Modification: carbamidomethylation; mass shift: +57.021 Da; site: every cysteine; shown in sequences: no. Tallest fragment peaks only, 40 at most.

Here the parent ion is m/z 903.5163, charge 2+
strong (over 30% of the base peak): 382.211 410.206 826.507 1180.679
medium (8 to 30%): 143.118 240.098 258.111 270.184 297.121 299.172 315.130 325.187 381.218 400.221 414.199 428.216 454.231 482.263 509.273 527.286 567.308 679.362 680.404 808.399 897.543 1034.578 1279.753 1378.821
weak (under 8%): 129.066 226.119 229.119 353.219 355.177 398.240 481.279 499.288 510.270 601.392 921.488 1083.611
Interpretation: EQGIVVPWAPQVELLK (prob. 99%)
PTMs: none
Chemical formula: C85H136N20O23
Calculated monoisotopic mass: 1805.0087 Da
Error: +5.2 ppm
Matched intensity: 76%
Cleavages seen: 9 of 15
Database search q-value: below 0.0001
Measured neutral mass: 1805.018 Da
What each peak is: y10 = 1180.679, y7 = 826.507, b4-H2O = 410.206, b3-H2O = 297.121, y11 = 1279.753, b3 = 315.130, y8 = 897.543, b5 = 527.286, b5-H2O = 509.273, y12 = 1378.821, b2-H2O = 240.098, int. GIV = 270.184, int. QGI = 299.172, a4 = 400.221, int. PQVE = 454.231, int. PQV = 325.187, b4 = 428.216, int. PQVELL = 680.404, int. PWAPQV = 679.362, b2 = 258.111, int. PQ = 226.119, a5 = 499.288, int. PWA = 355.177, y9 = 1083.611, y5 = 601.392, int. VE = 229.119, int. QGIV = 398.240

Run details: The origin of the sample is Arabidopsis thaliana. Experimental condition: strain: Col-0; genotype: wild type; material: seedlings (cotyledons); treatment: lincomycin; time: 6 days after sowing; extract: soluble protein fraction. The proteins underwent trypsin digestion. Instrument for these spectra: Q Exactive.